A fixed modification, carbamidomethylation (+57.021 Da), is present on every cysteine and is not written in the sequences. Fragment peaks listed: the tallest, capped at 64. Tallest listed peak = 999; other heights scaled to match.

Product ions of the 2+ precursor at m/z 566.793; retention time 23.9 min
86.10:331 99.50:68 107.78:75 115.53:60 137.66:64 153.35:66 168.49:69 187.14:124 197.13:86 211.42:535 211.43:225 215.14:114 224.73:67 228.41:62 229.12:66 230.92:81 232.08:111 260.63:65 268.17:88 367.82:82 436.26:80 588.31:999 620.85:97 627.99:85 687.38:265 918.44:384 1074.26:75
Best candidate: ITACVPSQTR 90%
Modified residues: only the fixed ones
Matched intensity: 57%
From protein: Phycobilisome 7.8 kDa linker polypeptide, allophycocyanin-associated, core (apcC, Q01950)
Protein positions: 6-15
Organism: Synechocystis sp.
Observed mass: 1131.571 Da
Residues the ladder does not order: I1-T2, A3-C4, P6-R10
Marked peaks: immonium L/I = 86.10, a2 = 187.14, b2-H2O = 197.13, b2 = 215.14, AC internal = 232.08, b3-H2O = 268.17, y5 = 588.31, y6 = 687.38, y8 = 918.44

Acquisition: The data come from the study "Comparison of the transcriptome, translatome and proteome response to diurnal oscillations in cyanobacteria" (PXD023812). The sample derives from Synechocystis sp. PCC 6803 substr. GT-I. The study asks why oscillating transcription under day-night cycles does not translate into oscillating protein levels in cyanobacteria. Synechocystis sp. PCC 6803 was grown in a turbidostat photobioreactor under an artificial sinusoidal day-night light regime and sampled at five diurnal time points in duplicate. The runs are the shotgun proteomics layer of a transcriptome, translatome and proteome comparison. Experimental condition: strain: PCC 6803 substrain GT-I; material: cells; medium: BG-11; setting: turbidostat photobioreactor, artificial day-night light regime, 7% CO2. Protease: trypsin. Instrument: Q Exactive HF (fragmentation by HCD).